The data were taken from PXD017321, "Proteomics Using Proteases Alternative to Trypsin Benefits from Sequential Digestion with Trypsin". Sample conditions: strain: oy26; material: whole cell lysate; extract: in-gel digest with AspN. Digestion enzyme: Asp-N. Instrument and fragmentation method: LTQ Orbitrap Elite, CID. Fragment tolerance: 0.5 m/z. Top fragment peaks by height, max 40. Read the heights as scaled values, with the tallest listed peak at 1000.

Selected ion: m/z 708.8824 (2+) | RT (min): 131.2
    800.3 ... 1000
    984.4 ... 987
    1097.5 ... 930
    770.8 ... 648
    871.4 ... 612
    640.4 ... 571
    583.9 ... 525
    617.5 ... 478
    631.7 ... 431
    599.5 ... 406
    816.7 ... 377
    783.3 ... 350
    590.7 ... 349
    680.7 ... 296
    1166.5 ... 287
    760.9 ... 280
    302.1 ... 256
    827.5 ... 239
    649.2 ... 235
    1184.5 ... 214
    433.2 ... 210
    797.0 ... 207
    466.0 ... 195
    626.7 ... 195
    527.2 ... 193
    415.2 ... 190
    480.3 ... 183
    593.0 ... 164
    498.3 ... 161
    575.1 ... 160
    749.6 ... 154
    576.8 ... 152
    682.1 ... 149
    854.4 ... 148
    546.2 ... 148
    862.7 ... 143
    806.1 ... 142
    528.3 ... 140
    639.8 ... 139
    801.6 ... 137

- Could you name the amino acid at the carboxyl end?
  The residue is threonine (T).

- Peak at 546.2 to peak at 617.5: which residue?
  The interval measures 71.3 and matches alanine (A), residue mass 71.0.

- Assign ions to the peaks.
  - 433.2: y4
- 546.2: y5 +L
- 617.5: y6 +A
- 800.3: b7
- 871.4: b8 +A
- 984.4: b9 +L
- 1097.5: b10 +L
- 1184.5: b11 +S
- 649.2: b12(2+) +L
- 302.1: y3-H2O
- 415.2: y4-H2O
- 783.3: b7-NH3
- 854.4: b8-NH3
- 1166.5: b11-H2O

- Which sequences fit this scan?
  DKDDNLVALLSLT (0.99)